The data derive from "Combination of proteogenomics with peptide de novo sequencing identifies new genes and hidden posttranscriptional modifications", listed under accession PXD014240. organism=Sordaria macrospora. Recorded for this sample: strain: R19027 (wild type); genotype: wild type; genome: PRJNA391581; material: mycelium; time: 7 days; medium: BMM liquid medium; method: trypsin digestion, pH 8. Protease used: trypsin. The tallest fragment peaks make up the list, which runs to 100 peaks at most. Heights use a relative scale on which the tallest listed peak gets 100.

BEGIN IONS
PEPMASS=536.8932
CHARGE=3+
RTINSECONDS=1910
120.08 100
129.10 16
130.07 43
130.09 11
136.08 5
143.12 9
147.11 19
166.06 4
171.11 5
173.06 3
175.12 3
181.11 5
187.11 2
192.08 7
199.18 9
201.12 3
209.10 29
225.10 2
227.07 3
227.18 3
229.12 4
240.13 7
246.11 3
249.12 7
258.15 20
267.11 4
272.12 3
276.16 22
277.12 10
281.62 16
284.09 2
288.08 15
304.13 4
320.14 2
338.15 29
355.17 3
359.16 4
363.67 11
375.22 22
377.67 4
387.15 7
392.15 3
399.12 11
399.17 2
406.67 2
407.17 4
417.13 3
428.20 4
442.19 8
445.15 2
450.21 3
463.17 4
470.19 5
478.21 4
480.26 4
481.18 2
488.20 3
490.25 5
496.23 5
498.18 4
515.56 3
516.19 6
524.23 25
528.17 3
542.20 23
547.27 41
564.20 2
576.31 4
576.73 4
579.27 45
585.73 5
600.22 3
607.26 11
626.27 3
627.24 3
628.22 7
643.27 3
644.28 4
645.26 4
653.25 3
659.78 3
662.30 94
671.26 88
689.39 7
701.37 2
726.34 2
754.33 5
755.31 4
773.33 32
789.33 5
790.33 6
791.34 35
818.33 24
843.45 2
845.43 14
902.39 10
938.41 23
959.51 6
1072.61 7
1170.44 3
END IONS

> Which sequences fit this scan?
AHEWM(ox)FEDGDVEK, confident

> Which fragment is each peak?
120.08 -> imm F; 129.10 -> y1-H2O; 130.09 -> y1-NH3; 147.11 -> y1; 173.06 -> internal DG; 181.11 -> a2; 201.12 -> internal VE-CO; 209.10 -> b2; 229.12 -> internal VE; 249.12 -> internal FE-CO; 258.15 -> y2-H2O; 267.11 -> internal HE; 272.12 -> internal GDV; 276.16 -> y2; 277.12 -> internal FE; 288.08 -> internal DGD; 320.14 -> b3-H2O; 338.15 -> b3; 375.22 -> y3; 387.15 -> internal DGDV; 392.15 -> internal FED; 417.13 -> internal EDGD; 445.15 -> internal EWM(ox)-H2O; 463.17 -> internal EWM(ox); 490.25 -> y4; 496.23 -> a4; 515.56 -> precursor-CH4SO+++; 524.23 -> b4; 547.27 -> y5; 600.22 -> internal HEWM(ox); 607.26 -> b5-CH4SO; 643.27 -> a5; 644.28 -> y6-H2O; 653.25 -> b5-H2O; 662.30 -> y6; 671.26 -> b5; 754.33 -> b6-CH4SO; 773.33 -> y7-H2O; 791.34 -> y7; 818.33 -> b6; 938.41 -> y8

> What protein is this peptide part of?
Nicotinamide riboside kinase 1 (SMACR_06226, A0A8S8ZSS1), residues 267 to 279.

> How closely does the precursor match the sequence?
theoretical_mz=536.8927; error=+1.0 ppm.